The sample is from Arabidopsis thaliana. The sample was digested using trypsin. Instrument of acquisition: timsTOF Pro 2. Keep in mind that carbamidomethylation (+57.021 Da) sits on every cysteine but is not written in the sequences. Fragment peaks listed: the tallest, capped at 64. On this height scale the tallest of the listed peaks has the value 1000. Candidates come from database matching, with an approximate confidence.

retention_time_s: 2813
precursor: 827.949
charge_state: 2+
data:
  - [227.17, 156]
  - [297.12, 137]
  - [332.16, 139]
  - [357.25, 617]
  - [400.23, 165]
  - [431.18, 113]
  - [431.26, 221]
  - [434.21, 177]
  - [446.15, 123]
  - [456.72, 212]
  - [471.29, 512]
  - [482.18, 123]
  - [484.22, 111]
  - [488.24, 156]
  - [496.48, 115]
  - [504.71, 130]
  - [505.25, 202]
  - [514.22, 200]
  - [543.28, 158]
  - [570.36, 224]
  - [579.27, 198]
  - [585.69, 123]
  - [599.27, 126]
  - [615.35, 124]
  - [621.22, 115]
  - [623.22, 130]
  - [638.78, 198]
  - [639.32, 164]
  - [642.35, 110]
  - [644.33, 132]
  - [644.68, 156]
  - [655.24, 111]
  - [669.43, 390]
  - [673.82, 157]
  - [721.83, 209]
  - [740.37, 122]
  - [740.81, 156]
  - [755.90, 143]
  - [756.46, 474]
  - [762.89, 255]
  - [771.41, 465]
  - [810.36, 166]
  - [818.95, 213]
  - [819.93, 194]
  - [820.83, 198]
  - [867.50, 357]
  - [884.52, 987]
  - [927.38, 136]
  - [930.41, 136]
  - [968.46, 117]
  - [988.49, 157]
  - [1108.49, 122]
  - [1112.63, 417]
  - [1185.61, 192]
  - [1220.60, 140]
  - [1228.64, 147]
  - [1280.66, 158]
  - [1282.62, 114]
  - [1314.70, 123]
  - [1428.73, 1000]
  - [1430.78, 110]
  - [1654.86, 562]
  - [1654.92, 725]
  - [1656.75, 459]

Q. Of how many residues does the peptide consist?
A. Its length is 15 residues.

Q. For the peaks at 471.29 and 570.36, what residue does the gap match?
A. The step is 99.07; valine (V) has residue mass 99.07 and matches it.

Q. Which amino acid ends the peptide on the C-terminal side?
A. Lysine [K].

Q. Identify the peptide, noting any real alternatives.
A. IINSDEVQSVVNPIK
Estimated probability: 0.99

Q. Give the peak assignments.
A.
1428.73  y13+
884.52  y8+
357.25  y3+
471.29  y4+
756.46  y7+
771.41  y14++
1112.63  y10+
669.43  y6+
867.50  y8-NH3+
762.89  y14-NH3++
570.36  y5+
818.95  parent-H2O++
543.28  b5+
1280.66  b12-H2O+
227.17  b2+
446.15  int NSDE
1314.70  y12+
968.46  b9-H2O+
431.18  int SDEV

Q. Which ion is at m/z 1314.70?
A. The m/z 1314.70 peak is y12+, meaning the last 12 residues (SDEVQSVVNPIK), charge 1+.

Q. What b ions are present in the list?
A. b2 and b5.

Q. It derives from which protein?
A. Large ribosomal subunit protein uL4y (RPL4D, P49691), residues 299 to 313 (other genes whose proteins hold it: 4).